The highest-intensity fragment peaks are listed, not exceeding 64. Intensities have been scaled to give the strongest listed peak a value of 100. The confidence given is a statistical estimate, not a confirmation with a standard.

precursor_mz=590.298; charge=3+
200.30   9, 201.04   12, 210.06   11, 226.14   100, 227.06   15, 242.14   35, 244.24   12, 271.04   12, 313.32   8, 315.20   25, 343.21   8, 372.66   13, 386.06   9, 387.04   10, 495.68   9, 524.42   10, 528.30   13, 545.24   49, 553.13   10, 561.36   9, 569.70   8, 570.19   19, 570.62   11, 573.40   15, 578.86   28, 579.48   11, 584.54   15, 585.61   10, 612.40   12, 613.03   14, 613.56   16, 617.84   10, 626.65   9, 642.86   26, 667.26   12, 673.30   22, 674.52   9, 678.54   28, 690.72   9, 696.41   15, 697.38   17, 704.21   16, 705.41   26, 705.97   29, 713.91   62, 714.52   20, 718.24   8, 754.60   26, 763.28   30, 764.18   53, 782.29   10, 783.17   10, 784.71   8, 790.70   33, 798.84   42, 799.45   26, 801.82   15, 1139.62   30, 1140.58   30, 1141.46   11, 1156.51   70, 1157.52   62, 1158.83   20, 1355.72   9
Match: ATAVAAKPEEQKPNSNN
Reliability: 99%
Mods: none; Elemental formula: C73H121N23O28; Cleavages seen: 9 of 16; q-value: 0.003; Neutral mass: 1767.872 Da; Cleavage: one end was not made by the enzyme
Marked peaks: b3-H2O+ at 226.14 | y10+ at 1156.51 | y13++ at 713.91 | y10+ iso1 at 1157.52 | y5+ at 545.24 | y15++ at 798.84 | y14++ at 763.28 | y12++ at 678.54 | y10++ at 578.86 | y11++ at 642.86 | a4+ at 315.20 | y6+ at 673.30 | prec-H2O+++ at 584.54 | b12++ at 613.03 | b3+ at 244.24 | y12+ at 1355.72 | b14++ at 718.24 | b4+ at 343.21 | y10-H2O++ at 569.70

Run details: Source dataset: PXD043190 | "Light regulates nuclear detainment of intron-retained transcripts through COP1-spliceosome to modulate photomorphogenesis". The specimen is from Arabidopsis thaliana. Immunoprecipitation of tagged DCS proteins, on-bead Lys-C/trypsin digestion, StageTip cleanup; Easy-nLC 1200 with a 35 cm C18 column, 75 min gradient; Orbitrap Eclipse DDA with HCD fragmentation and ion-trap MS2. The sample: genotype: DCS5 overexpression (YFP tag); treatment: immunoprecipitation bait DCS5 (YFP tag). Enzyme: trypsin. MS/MS fragmentation: HCD. Low-resolution MS/MS; allow 0.5 m/z on fragment masses.